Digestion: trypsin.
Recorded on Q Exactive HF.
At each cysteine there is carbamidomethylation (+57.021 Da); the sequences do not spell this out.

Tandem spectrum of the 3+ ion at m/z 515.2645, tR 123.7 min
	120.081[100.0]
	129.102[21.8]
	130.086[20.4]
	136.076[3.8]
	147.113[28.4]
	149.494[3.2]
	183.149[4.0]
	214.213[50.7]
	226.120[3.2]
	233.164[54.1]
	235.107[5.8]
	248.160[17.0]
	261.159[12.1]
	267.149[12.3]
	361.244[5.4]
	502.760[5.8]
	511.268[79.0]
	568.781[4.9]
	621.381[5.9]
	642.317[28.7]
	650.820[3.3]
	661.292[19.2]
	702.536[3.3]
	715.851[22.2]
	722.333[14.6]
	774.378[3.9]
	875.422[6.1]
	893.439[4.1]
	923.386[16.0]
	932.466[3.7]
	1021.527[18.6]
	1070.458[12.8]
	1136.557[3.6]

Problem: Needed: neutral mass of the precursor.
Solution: 1542.772 Da, found by subtracting 1.00728 from the m/z and multiplying the difference by 3.

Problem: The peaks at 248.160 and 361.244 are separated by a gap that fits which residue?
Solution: The spacing of 113.084 matches leucine or isoleucine (L/I), whose residue mass is 113.084.

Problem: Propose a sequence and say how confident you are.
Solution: LFFDPERYDLTK
Posterior probability: 0.99
Lower-ranked matches: -

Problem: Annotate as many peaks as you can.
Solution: 147.11 is y1; 248.16 is y2; 361.24 is y3; 1021.53 is y8; 511.27 is y8^2; 1136.56 is y9; 568.78 is y9^2; 642.32 is y10^2; 715.85 is y11^2; 261.16 is b2; 129.10 is y1-H2O; 130.09 is y1-NH3; 502.76 is y8-NH3^2; 233.16 is a2; 661.29 is internal PERYD; 774.38 is internal PERYDL; 120.08 is immonium F; 136.08 is immonium Y

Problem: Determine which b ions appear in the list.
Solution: b2.

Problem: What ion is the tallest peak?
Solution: The m/z 120.081 peak is immonium F, meaning the immonium ion of phenylalanine.

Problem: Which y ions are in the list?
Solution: y1, y2, y3, y8, y9, y10 and y11.

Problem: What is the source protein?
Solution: DNA-directed RNA polymerase subunit beta (rpoB, B9L7J6, Nautilia profundicola), residues 399 to 410.